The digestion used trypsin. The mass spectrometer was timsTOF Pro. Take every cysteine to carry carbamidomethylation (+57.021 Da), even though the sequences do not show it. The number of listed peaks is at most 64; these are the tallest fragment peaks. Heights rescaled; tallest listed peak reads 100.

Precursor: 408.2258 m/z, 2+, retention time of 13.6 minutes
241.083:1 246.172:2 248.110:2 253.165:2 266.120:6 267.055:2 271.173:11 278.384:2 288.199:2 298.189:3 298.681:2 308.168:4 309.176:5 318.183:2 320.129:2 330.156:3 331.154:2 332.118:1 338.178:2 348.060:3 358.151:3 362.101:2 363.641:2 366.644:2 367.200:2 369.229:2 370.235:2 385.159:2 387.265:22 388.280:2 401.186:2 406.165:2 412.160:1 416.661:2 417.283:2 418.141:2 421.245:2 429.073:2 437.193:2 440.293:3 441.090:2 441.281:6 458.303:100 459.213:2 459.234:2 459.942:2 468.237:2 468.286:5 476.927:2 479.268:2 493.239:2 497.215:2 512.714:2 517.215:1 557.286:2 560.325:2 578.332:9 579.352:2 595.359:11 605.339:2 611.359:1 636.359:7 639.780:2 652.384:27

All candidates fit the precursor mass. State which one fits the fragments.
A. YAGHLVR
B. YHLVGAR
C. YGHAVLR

C fits best.

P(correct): 98%
Marked peaks:
266.12,int(GHA)
271.17,y2-17
288.20,y2
298.19,y5^2+
308.17,int(HAV)
318.18,y6-17^2+
330.16,a3
358.15,b3
370.24,y3-17
387.27,y3
440.29,y4-18
441.28,y4-17
458.30,y4
578.33,y5-17
595.36,y5
652.38,y6